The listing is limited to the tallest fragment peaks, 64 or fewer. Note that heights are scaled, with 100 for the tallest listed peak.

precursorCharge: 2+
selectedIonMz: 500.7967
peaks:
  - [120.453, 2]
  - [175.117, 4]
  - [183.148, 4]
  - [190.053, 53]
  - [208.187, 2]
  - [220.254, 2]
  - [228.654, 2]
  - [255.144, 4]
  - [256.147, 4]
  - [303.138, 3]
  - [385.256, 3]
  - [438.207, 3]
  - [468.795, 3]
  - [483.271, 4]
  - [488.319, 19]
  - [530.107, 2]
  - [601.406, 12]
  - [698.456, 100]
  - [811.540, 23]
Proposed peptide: (ac)-M(ox)LPLSLLR
Confidence: 99%
Chemical formula: C45H81N11O12S; Monoisotopic mass: 999.5787 Da; Share of listed intensity explained: 87%; Bond coverage: 5 of 7
Peak assignments: 175.12 is y1 +R; 488.32 is y4 +SLL; 601.41 is y5 +L; 698.46 is y6 +P; 811.54 is y7 +L; 190.05 is b1 +(ac)-M(ox); 303.14 is b2 +L; 468.80 is parent-CH4SO++

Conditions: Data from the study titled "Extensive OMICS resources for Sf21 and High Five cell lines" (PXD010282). Species in the dataset: Spodoptera frugiperda and Trichoplusia ni. The sample: strain: High Five; material: cells; extract: tryptic peptides, high pH reversed-phase prefractionated; method: MaxQuant Andromeda peak list, HCD FTMS. The digest was prepared with trypsin. The software merged each recognised isotope cluster into one peak at charge 1.